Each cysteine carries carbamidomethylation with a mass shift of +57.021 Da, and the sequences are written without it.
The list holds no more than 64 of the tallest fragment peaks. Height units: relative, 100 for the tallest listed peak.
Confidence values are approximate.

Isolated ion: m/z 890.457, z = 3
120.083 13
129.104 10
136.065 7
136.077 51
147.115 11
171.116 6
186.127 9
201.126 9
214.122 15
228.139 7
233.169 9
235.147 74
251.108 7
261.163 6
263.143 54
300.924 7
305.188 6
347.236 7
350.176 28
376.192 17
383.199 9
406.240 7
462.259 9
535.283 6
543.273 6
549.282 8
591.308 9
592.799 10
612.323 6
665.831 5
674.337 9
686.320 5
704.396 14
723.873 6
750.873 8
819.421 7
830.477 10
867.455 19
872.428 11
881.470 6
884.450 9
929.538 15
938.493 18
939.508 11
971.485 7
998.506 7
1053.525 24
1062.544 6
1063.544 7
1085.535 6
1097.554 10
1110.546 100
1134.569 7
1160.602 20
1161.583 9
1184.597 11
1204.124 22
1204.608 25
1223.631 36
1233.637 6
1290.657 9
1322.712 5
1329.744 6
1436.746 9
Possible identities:
1. VYSPTDEDKVVNVIGN[Deamidated]AYLEDTVK - 99%
Modifications: deamidation on N16 | Formula: C118H185N27O43 | Theoretical neutral mass: 2668.3120 Da | Intensity explained: 69% | From protein: DNA-directed RNA polymerase subunit beta (rpoB, A0A1D2JV75) | Residues: 349-372 | Organism: Brochothrix thermosphacta | Measured neutral mass: 2668.349 Da | Residues the ladder does not order: V1-Y2, P4-E7, D8-V10, T22-V23
Peak labels:
| m/z | ion |
|---|---|
| 129.10 | y1-18 |
| 136.08 | imm(Y) |
| 147.12 | y1 |
| 171.12 | int IG |
| 186.13 | int VN-28 |
| 201.13 | int TV |
| 214.12 | int VN |
| 235.15 | a2 |
| 251.11 | int YS |
| 263.14 | b2 |
| 347.24 | y3 |
| 350.18 | b3 |
| 462.26 | y4 |
| 591.31 | y5 |
| 612.32 | y11^2+ |
| 665.83 | b12-17^2+ |
| 674.34 | b12^2+ |
| 704.40 | y6 |
| 723.87 | b13^2+ |
| 867.46 | y7 |
| 884.45 | parent-18^3+ |
| 938.49 | y8 |
| 939.51 | y17^2+ |
| 1053.53 | y9 |
| 1110.55 | y10 |
| 1134.57 | b10 |
| 1160.60 | y21^2+ |
| 1204.12 | y22^2+ |
| 1223.63 | y11 |
| 1233.64 | b11 |
| 1322.71 | y12 |
| 1436.75 | y13 |

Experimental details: Recorded for this sample: material: bacterial cells; medium: meat simulation medium; time: exponential growth phase. Digestion was done with trypsin. The measurements used Q Exactive HF-X as the mass spectrometer and HCD for fragmentation.